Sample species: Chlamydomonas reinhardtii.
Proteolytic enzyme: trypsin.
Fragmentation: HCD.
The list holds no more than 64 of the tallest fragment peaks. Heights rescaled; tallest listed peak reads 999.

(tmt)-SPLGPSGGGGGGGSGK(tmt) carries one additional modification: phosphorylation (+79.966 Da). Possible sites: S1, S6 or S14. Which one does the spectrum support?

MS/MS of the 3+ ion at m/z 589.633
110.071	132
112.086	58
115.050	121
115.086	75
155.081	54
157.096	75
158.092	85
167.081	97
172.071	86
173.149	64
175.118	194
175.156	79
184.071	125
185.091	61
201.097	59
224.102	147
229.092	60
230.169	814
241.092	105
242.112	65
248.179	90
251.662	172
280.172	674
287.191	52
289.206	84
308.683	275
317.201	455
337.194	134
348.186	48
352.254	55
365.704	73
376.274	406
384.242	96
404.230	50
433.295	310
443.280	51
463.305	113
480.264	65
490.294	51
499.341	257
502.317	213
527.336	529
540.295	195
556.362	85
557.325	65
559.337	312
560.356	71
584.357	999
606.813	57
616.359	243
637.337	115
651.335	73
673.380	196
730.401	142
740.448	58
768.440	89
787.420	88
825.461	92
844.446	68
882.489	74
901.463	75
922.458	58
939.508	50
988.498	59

The answer is S14, corresponding to (tmt)-SPLGPSGGGGGGGS(ph)GK(tmt). With the modification on S14 there is a fit to b6 at 768.440, b7 at 825.461 and b8 at 882.489; with it on S6 there is not. b1 at 317.201, b3 at 527.336 and b4 at 584.357 can be explained by S14 but not by S1.

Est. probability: 99%
Annotation: y1 (376.274); y2 (433.295); b1 (317.201); b3 (527.336); b4 (584.357); b6 (768.440); b7 (825.461); b8 (882.489); b9 (939.508); y3-H3PO4 (502.317); y3-H3PO4++ (251.662); y4-H3PO4 (559.337); y4-H3PO4++ (280.172); y5-H3PO4 (616.359); y5-H3PO4++ (308.683); y6-H3PO4 (673.380); y6-H3PO4++ (337.194); y7-H3PO4 (730.401); y7-H3PO4++ (365.704); y8-H3PO4 (787.420); y9-H3PO4 (844.446); y10-H3PO4 (901.463); y11-H3PO4 (988.498); a1 (289.206); a3 (499.341); a4 (556.362); a6 (740.448); int(GG) (115.050); int(GP) (155.081); int(PS-CO) (157.096); int(PS-H2O) (167.081); int(GGG) (172.071); int(PS) (185.091); int(GPS-H2O) (224.102); int(GGGG) (229.092); int(GPS) (242.112); whole tag (230.169)